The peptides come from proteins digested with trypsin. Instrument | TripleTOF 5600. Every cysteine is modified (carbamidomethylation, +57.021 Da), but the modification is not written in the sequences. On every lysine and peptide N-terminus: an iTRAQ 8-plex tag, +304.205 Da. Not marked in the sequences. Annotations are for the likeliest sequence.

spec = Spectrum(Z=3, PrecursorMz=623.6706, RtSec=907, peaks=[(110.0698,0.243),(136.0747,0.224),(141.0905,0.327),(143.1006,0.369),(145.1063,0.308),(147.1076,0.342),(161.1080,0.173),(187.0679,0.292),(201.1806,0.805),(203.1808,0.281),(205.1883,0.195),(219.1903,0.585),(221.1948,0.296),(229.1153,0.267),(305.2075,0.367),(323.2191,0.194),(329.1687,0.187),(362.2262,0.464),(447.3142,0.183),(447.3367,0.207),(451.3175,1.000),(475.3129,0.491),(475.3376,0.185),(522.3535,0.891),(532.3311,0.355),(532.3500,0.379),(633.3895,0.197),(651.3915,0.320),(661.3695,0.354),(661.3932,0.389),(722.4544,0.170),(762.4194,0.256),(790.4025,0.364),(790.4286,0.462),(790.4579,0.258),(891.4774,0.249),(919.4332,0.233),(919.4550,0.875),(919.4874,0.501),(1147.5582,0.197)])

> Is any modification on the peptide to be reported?
No, nothing to report.

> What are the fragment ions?
451.3175 (y1 +K) | 522.3535 (y2 +A) | 651.3915 (y3 +E) | 362.2262 (b1 +G) | 475.3129 (b2 +L) | 532.3311 (b3 +G) | 661.3932 (b4 +E) | 790.4286 (b5 +E) | 919.4550 (b6 +E) | 1147.5582 (b8 +LD) | 633.3895 (y3-H2O) | 447.3142 (a2) | 762.4194 (a5) | 305.2075 (whole tag)

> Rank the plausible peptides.
GLGEEELDAEAK - near certain

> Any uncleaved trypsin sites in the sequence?
Missed cleavages: none.

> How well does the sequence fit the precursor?
Error in ppm: -4.7 (calculated m/z 623.6736).

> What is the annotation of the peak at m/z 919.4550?
It is b6 at m/z 919.4550: the first 6 residues (GLGEEE), charge 1+.